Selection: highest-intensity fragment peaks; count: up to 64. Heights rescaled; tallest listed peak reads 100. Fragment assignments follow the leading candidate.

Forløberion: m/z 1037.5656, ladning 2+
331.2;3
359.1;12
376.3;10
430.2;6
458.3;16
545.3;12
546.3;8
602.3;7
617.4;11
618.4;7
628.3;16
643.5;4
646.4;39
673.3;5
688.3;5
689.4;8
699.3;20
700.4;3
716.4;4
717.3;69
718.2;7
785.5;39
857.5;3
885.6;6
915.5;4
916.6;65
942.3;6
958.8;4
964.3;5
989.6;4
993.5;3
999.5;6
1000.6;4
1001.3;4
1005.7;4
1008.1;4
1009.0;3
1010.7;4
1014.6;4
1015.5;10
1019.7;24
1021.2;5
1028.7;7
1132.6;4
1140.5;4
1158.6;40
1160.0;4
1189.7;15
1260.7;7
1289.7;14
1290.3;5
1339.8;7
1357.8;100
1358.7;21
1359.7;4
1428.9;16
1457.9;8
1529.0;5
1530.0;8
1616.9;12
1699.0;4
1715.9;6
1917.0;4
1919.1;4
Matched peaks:
331.2 a1
376.3 y1
458.3 b2
545.3 b3
617.4 y3
628.3 b4-H2O
646.4 b4
689.4 a5
699.3 b5-H2O
717.3 b5
718.2 b5+i
785.5 y5
857.5 a7
885.6 b7
916.6 y6
1014.6 y7-NH3
1015.5 a9
1028.7 precursor-H2O^2
1132.6 y8
1140.5 b10-H2O
1158.6 b10
1189.7 y9
1260.7 y10
1289.7 b11
1339.8 y11-H2O
1357.8 y11
1358.7 y11+i
1428.9 y12
1457.9 b13
1616.9 y14
1715.9 y15
Likeliest peptide: [+229.1629]-EVSTAPAGTDMPAAK[+42.0106]K[+229.1629]
Chance of being right: 99%
Error: -0.7 ppm; Matched intensity: 77%; Bond coverage: 12 of 15; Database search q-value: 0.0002; Protein match: Polycomb protein EED (EED, O75530); Residues: 5-20; Organism: Homo sapiens; Precursor neutral mass: 2073.117 Da; Order not fixed by the main ion series: T9-D10, P12-A13, A14-K15

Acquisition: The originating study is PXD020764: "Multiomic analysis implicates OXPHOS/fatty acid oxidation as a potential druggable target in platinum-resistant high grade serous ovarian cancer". The biological material was derived from Homo sapiens. Proteins were digested with trypsin. Data were collected with CID fragmentation on Orbitrap Fusion. Fragments were measured at unit resolution, so match them within 0.5 m/z.